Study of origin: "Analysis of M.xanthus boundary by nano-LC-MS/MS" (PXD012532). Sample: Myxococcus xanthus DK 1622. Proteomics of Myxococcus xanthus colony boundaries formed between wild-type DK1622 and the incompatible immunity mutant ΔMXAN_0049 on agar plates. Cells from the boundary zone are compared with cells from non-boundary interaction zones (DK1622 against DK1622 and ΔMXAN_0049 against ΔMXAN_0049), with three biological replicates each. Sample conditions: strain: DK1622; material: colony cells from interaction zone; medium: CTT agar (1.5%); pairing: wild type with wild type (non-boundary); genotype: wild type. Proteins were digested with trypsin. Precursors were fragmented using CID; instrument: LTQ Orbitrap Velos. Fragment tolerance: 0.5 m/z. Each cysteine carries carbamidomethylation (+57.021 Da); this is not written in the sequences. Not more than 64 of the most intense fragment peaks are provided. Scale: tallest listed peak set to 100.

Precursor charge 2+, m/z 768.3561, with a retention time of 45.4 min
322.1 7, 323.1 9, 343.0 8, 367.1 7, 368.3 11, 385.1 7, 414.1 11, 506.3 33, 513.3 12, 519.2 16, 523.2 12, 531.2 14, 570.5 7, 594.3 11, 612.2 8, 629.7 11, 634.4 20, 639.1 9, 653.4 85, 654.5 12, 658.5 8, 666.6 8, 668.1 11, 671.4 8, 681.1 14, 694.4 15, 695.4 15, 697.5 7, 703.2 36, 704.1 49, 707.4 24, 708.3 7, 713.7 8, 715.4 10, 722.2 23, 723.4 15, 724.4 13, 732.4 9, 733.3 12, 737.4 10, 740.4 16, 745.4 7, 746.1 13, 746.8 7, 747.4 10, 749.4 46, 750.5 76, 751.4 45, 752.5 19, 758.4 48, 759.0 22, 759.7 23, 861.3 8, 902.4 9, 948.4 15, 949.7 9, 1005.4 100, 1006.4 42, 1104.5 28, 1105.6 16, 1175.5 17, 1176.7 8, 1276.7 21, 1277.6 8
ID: MQTAVGSNIDETNR (firm)
Elemental formula: C60H102N20O25S | Calculated monoisotopic mass: 1534.7046 Da | Explained intensity: 33% | Bond coverage: 10 of 13 | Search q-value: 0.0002 | Neutral mass: 1534.698 Da
Fragment matches: y9 1005.4, y9 isotope 1006.4, y13++ 703.2, y10 1104.5, y12 1276.7, y5 634.4, y11 1175.5, y10 isotope 1105.6, y4 519.2, y8 948.4, b5 531.2, b5-H2O 513.3, b4-H2O 414.1, y6 747.4, y12++ 639.1, b9 902.4, y11 isotope 1176.7, y12 isotope 1277.6, b3-H2O 343.0, y7 861.3